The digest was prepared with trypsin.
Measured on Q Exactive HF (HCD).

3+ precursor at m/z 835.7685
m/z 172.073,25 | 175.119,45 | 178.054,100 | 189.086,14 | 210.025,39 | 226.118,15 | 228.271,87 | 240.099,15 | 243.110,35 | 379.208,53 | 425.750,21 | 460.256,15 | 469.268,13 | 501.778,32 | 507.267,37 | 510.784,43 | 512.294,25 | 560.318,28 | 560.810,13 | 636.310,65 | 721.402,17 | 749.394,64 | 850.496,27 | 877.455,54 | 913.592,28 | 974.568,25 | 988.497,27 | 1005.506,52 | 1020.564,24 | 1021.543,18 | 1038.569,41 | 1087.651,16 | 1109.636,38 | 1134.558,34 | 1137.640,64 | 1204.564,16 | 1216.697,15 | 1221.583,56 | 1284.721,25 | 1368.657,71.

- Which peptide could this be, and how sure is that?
  NGAIRPLQSTVFSEQQLEQGFR
P(correct): 99%

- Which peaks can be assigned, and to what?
  172.073,b2
175.119,y1
189.086,int(ST)
243.110,b3
379.208,y3
425.750,b8++
460.256,b9-H2O++
469.268,b9++
507.267,y4
510.784,b10-H2O++
512.294,b5
560.318,b11-H2O++
560.810,b11-NH3++
636.310,y5
749.394,y6
850.496,b8
877.455,y7
988.497,y8-NH3
1005.506,y8
1020.564,b10-H2O
1021.543,b10-NH3
1038.569,b10
1134.558,y9
1137.640,b11
1204.564,y10-NH3
1221.583,y10
1284.721,b12
1368.657,y11

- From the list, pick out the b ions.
  b2, b3, b5, b8, b9, b10, b11 and b12.

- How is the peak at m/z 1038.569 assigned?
  m/z 1038.569 represents b10, namely the first 10 residues (NGAIRPLQST), charge 1+.

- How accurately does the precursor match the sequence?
  m/z (calc) = 835.7663; error = +2.6 ppm.

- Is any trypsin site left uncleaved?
  Missed sites: 0.